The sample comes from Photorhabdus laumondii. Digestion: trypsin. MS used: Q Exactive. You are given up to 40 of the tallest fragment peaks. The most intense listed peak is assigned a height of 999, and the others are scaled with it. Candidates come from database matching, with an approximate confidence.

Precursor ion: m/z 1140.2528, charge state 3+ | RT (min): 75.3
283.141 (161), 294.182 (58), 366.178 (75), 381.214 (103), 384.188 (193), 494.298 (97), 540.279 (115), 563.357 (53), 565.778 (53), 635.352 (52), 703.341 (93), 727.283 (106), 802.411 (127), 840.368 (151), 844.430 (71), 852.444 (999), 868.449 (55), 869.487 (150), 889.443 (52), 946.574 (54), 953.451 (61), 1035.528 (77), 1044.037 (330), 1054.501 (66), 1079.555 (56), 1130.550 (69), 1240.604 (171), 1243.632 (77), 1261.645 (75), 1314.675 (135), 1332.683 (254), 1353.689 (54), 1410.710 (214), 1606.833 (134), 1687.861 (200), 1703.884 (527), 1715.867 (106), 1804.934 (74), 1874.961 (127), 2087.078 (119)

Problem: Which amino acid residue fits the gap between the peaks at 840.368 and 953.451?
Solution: The spacing comes out at 113.083. That corresponds to leucine or isoleucine (L/I), residue mass 113.084.

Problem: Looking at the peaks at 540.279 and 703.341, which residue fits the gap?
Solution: That is a gap of 163.062, so it matches tyrosine (Y) (residue mass 163.063).

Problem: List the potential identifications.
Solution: PTQGGVYVSGTTLAPGQTPPVGIVSTILC[Carbamidomethyl]NYDR [almost certain]

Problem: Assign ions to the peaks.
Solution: [(283.141, "PGQ internal"), (294.182, "PPV internal"), (366.178, "b4-H2O+"), (384.188, "b4+"), (540.279, "b6+"), (563.357, "PPVGIV internal"), (703.341, "b7+"), (727.283, "y5+"), (802.411, "b8+"), (840.368, "y6+"), (852.444, "y15++"), (889.443, "b9+"), (953.451, "y7+"), (1035.528, "y19-NH3++"), (1044.037, "y19++"), (1054.501, "y8+"), (1079.555, "y20++"), (1130.550, "b12-H2O+"), (1240.604, "y10+"), (1243.632, "b13-H2O+"), (1261.645, "b13+"), (1314.675, "b14-H2O+"), (1332.683, "b14+"), (1353.689, "y11+"), (1410.710, "y12+"), (1606.833, "y14+"), (1687.861, "a18+"), (1703.884, "y15+"), (1715.867, "b18+"), (1804.934, "y16+"), (2087.078, "y19+")]

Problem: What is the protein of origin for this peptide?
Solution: Uncharacterized protein (GPY51_03580, A0A6L9JNH6), residues 63 to 95.

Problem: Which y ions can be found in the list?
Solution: y5, y6, y7, y8, y10, y11, y12, y14, y15, y16, y19 and y20.